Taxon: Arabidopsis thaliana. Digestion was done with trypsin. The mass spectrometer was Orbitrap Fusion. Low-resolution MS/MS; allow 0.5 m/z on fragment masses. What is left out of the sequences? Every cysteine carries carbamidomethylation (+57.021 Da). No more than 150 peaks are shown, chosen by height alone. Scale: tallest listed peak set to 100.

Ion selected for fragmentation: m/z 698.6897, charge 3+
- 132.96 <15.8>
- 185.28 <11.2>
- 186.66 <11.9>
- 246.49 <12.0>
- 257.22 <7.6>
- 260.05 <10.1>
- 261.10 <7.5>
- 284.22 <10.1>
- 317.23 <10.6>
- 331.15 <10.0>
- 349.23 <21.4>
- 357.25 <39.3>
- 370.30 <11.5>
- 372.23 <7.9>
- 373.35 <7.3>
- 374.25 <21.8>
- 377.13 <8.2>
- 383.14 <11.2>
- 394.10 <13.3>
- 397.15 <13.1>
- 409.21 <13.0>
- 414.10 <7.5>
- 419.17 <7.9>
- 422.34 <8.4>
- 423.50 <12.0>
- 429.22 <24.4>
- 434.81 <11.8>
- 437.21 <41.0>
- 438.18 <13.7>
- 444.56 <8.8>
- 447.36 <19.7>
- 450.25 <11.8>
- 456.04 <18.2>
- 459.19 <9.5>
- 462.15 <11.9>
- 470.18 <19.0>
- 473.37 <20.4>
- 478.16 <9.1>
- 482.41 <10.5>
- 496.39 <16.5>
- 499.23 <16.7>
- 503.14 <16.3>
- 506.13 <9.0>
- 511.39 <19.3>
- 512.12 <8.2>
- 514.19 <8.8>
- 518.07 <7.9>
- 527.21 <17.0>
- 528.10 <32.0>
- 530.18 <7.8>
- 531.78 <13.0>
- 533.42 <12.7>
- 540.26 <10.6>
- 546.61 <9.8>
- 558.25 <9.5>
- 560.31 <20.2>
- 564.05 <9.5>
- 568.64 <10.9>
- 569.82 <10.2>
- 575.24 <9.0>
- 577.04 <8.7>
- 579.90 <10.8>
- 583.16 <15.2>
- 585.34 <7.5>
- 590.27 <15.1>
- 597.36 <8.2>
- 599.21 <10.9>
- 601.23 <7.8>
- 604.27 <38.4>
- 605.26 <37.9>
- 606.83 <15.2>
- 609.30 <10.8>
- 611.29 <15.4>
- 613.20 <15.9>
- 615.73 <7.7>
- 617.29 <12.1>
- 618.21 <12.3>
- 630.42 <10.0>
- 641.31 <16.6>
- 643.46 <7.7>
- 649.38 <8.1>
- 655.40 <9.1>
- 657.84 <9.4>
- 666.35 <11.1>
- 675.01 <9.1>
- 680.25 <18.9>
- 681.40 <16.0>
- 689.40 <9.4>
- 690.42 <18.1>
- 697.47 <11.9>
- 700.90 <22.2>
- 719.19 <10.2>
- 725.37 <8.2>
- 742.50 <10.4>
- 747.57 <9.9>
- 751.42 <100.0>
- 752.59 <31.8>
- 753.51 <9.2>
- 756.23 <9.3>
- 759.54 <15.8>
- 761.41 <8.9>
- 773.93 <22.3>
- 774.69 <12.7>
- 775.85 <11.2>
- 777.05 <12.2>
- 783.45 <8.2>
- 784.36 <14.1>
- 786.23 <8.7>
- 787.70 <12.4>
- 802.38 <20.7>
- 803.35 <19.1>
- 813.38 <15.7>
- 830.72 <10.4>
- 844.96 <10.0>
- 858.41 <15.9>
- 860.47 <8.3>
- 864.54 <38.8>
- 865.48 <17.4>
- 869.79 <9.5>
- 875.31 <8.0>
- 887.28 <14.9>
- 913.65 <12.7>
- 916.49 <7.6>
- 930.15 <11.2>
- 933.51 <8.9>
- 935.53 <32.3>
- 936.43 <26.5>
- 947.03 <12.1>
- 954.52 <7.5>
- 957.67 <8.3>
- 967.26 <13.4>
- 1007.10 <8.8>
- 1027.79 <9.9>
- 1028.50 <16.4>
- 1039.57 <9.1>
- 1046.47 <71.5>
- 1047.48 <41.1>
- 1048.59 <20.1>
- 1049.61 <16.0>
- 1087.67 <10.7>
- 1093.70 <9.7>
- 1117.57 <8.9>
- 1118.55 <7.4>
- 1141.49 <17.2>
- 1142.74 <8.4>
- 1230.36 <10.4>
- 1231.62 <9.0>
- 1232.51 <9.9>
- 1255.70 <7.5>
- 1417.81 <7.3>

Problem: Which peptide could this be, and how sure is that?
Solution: AGLDLDCGPFLAIFTEGAVK 99%

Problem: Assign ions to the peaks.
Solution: 751.42 = y7, 1046.47 = b10, 1047.48 = b10 iso1, 357.25 = b4, 864.54 = y8, 604.27 = y6, 935.53 = y9, 752.59 = y7 iso1, 374.25 = y4, 802.38 = b8, 470.18 = b5, 865.48 = y8 iso1, 1028.50 = b10-18, 784.36 = b8-18, 317.23 = y3, 615.73 = b12^2, 585.34 = b6

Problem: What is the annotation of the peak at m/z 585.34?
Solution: m/z 585.34 is assigned as b6, that is, the first 6 residues (AGLDLD), charge 1+.

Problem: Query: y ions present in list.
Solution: y3, y4, y6, y7, y8 and y9.